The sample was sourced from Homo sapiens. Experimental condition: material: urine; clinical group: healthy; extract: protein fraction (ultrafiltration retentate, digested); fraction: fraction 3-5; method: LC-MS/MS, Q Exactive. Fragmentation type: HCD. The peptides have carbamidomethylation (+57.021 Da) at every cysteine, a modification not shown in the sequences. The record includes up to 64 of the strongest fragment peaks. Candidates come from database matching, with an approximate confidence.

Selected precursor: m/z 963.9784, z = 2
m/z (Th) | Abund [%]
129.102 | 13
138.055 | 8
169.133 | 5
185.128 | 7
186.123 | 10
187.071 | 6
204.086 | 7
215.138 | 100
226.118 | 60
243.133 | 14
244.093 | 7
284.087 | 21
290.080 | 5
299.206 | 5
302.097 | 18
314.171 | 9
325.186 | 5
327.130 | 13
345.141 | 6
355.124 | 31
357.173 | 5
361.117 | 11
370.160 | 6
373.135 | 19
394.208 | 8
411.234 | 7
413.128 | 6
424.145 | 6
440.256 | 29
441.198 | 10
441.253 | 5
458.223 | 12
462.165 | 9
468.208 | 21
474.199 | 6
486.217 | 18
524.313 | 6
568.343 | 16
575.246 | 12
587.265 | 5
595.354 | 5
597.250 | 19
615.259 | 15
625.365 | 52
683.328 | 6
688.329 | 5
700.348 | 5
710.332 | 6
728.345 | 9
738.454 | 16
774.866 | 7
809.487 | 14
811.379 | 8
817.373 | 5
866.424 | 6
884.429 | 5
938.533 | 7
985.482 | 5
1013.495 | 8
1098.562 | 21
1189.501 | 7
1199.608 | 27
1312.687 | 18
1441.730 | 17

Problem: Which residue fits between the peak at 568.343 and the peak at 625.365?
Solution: It works out to 57.022, which fits glycine (G) (residue mass 57.021).

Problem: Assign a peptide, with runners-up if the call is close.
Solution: EGDALELTCEAIGKPQPV
Est. probability: 99%
Other possibilities: none found

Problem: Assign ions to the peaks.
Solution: 215.138 = y2; 226.118 = internal-PQ; 625.365 = y6; 355.124 = b4-H2O; 1199.608 = y11; 1098.562 = y10; 284.087 = b3-H2O; 468.208 = b5-H2O; 373.135 = b4; 597.250 = b6-H2O; 302.097 = b3; 486.217 = b5; 1312.687 = y12; 1441.730 = y13; 568.343 = y5; 738.454 = y7; 615.259 = b6; 243.133 = internal-LE; 809.487 = y8; 458.223 = a5; 361.117 = internal-CEA; 186.123 = internal-GK; 728.345 = b7; 314.171 = internal-ALE; 462.165 = internal-TCEA; 811.379 = b8-H2O; 1189.501 = b11; 185.128 = internal-AL; 411.234 = internal-GKPQ; 244.093 = internal-GDA; 938.533 = y9; 345.141 = a4; 474.199 = internal-CEAI; 710.332 = b7-H2O; 187.071 = b2; 357.173 = internal-GDAL; 325.186 = y3-H2O; 587.265 = a6; 700.348 = a7; 290.080 = internal-CE; 299.206 = internal-IGK